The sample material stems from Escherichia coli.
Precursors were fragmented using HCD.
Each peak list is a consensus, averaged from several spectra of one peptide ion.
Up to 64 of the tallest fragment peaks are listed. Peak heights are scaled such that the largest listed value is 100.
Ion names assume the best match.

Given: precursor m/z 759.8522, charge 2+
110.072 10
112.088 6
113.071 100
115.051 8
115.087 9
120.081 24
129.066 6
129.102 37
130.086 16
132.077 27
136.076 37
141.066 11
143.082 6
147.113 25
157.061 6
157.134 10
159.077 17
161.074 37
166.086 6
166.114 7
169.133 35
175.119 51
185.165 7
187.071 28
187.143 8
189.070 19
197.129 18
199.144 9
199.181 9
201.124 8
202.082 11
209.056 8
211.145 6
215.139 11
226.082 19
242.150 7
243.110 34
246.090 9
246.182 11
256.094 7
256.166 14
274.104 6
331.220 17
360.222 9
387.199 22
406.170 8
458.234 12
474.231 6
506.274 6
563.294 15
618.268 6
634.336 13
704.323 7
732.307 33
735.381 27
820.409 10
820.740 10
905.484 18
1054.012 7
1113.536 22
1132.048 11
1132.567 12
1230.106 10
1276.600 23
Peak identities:
mz,ion
175.12,y1 +R
506.27,y4 +PAY
563.29,y5 +G
634.34,y6 +A
735.38,y7 +T
905.48,y9 +GI
1113.54,y10 +Y(+44.99)
1276.60,y11 +Y
243.11,b2 +NQ
406.17,b3 +Y
226.08,b2-NH3
112.09,immonium R-NH3
136.08,immonium Y
Leading candidate: NQYY(+44.99)GITAGPAYR
Posterior probability: 99%
Chemical formula: C67H95N19O22
Theoretical neutral mass: 1517.6899 Da
Share of listed intensity explained: 27%
Species: Escherichia coli